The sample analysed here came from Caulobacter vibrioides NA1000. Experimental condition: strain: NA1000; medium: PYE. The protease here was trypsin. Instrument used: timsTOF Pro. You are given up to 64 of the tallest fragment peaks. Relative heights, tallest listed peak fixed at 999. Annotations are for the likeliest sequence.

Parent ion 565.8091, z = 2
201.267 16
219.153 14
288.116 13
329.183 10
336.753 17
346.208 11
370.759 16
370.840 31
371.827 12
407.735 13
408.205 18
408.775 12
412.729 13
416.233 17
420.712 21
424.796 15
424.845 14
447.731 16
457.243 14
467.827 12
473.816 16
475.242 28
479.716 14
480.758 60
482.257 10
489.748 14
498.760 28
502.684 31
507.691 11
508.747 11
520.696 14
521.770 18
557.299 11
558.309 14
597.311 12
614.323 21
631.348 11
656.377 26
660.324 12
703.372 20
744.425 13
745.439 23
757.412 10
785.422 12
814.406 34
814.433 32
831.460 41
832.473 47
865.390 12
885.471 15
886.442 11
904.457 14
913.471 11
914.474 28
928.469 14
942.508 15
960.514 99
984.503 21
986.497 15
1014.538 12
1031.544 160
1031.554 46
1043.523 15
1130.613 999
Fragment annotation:
346.208	y3
475.242	y4
631.348	y5
744.425	y6
831.460	y7
416.233	y7²⁺
960.514	y8
480.758	y8²⁺
1031.544	y9
656.377	b6
785.422	b7
913.471	b8
457.243	b8²⁺
984.503	b9
329.183	y3-NH3
614.323	y5-NH3
814.433	y7-NH3
942.508	y8-H2O
1014.538	y9-NH3
482.257	b5-H2O
757.412	a7
885.471	a8
557.299	prec-NH3²⁺
1130.613	prec
288.116	internal AES
Suggested sequence: VAESIREQAK
Probability correct: 0.99
Mods: none | Formula: C47H83N15O17 | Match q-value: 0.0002 | Protein match: Transcription termination/antitermination protein NusG (nusG, A0A0H3CCY8) | Residues: 26-35 | Residues the ladder does not order: none